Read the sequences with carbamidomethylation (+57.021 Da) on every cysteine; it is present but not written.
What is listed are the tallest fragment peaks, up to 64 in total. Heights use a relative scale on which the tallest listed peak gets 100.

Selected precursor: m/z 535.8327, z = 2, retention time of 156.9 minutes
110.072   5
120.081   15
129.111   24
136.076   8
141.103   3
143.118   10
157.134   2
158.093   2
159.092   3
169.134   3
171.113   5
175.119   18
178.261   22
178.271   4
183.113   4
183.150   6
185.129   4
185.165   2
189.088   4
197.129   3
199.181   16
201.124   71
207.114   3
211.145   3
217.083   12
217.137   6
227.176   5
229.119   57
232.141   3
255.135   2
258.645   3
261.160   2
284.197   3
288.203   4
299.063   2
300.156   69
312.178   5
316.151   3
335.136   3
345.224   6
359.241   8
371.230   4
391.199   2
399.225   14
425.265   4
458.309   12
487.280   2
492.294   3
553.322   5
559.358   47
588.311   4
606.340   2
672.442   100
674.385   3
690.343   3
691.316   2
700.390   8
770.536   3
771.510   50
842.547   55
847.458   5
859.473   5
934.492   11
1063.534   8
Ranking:
* DLAVLTVALR | firm, 99%
Theoretical neutral mass: 1069.6495 Da | Share of listed intensity explained: 68% | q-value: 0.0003 | Species: Rhizobium etli | Neutral mass: 1069.651 Da | Residues whose order the peaks leave open: D1-L2
Identified fragments: 672.442 y6 | 201.124 a2 | 300.156 b3 | 229.119 b2 | 842.547 y8 | 771.510 y7 | 559.358 y5 | 175.119 y1 | 399.225 b4 | 458.309 y4 | 143.118 int. AV-CO | 359.241 y3 | 171.113 int. AV | 288.203 y2 | 371.230 a4 | 185.129 int. LA | 284.197 int. LAV | 157.134 int. LA-CO | 158.093 y1-NH3

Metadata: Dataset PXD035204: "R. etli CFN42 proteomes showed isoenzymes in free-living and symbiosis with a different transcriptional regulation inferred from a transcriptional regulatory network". Sample species: Rhizobium etli CFN 42. The sample: strain: CFN42; material: free-living cells; setting: free-living culture; time: 6 h growth; medium: minimal medium with ammonium chloride and succinate. Protease for the digest: trypsin. The peptide ions were fragmented by HCD; the mass spectrometer was LTQ.